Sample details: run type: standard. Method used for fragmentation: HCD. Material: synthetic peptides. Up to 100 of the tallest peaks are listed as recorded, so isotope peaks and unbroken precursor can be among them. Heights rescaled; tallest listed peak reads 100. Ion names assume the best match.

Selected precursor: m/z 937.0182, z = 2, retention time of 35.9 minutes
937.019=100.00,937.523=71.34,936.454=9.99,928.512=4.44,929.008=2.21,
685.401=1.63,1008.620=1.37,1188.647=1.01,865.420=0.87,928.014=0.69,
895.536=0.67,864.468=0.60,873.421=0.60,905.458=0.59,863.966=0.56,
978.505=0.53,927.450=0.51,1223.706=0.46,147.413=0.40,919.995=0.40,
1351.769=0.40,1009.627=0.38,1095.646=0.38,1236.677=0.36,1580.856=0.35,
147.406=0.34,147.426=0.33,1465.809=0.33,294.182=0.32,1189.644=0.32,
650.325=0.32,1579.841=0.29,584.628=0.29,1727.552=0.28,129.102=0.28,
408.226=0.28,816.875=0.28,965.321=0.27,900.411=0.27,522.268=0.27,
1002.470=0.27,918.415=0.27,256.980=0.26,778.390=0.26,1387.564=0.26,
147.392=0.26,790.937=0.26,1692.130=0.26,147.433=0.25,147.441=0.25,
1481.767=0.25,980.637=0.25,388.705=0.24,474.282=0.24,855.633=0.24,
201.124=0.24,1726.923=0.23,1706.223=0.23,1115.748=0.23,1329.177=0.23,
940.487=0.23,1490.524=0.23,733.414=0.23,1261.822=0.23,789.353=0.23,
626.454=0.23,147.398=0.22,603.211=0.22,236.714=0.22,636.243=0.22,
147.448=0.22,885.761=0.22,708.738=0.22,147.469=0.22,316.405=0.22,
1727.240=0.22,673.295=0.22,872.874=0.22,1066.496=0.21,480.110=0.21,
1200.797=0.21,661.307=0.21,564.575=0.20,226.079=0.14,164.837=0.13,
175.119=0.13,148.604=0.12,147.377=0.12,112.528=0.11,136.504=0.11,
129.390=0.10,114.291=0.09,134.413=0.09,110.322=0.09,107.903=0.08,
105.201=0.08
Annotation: 294.182 is y2 +FK, 408.226 is y3 +N, 522.268 is y4 +N, 650.325 is y5 +Q, 778.390 is y6 +Q, 865.420 is y7 +S, 978.505 is y8 +L, 1188.647 is y10 +PI, 685.401 is b6, 895.536 is b8 +PI, 1008.620 is b9 +L, 1095.646 is b10 +S, 1223.706 is b11 +Q, 1351.769 is b12 +Q, 1465.809 is b13 +N, 733.414 is b13++, 1579.841 is b14 +N, 1726.923 is b15 +F, 863.966 is b15++, 129.102 is y1-H2O, 928.014 is precursor-H2O++, 928.512 is precursor-NH3++, 937.019 is precursor++, 201.124 is internal LS, 864.468 is b15++ isotope, 929.008 is precursor-NH3++ isotope, 937.523 is precursor++ isotope, 1009.627 is b9 isotope, 1189.644 is y10 isotope, 1580.856 is b14 isotope
Shortlist:
#1 RLSLSQPILSQQNNFK: 99%
Modified residues: none | Calculated mass: 1872.0217 Da | Precursor mass error: +0.1 ppm | Share of listed intensity explained: 88% | Measured neutral mass: 1872.022 Da | Residues the ladder does not order: R1-Q6, P7-I8